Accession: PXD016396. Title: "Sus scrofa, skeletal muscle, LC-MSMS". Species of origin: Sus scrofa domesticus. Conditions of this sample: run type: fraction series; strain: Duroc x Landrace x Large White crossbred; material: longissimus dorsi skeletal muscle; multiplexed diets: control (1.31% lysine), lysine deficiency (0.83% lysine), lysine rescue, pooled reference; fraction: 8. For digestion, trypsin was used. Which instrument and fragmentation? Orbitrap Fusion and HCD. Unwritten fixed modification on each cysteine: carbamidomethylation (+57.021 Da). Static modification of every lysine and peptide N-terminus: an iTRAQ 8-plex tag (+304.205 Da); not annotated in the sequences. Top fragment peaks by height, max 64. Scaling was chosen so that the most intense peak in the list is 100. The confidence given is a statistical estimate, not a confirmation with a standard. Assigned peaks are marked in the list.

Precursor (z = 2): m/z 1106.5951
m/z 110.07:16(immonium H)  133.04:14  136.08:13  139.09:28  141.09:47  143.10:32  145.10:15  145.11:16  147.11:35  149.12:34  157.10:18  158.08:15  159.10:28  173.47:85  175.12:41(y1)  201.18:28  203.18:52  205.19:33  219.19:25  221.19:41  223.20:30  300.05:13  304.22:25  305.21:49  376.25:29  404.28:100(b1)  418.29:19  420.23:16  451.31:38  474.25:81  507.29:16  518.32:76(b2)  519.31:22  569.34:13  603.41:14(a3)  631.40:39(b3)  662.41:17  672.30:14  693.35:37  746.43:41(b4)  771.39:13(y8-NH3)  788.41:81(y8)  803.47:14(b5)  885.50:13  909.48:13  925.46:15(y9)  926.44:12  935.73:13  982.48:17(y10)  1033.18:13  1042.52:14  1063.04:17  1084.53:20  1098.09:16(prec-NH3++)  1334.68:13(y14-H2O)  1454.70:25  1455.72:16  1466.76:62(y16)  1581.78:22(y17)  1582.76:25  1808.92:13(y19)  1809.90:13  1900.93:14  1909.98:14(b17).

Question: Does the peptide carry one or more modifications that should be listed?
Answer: Yes, record deamidation on N4.

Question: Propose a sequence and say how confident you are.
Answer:
- VNIN[+0.9840]GGAVSLGHPIGMSGAR [0.99]

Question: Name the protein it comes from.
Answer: Acetyl-CoA acetyltransferase, mitochondrial (ACAT1, A0A4X1UYA3), residues 421 to 440.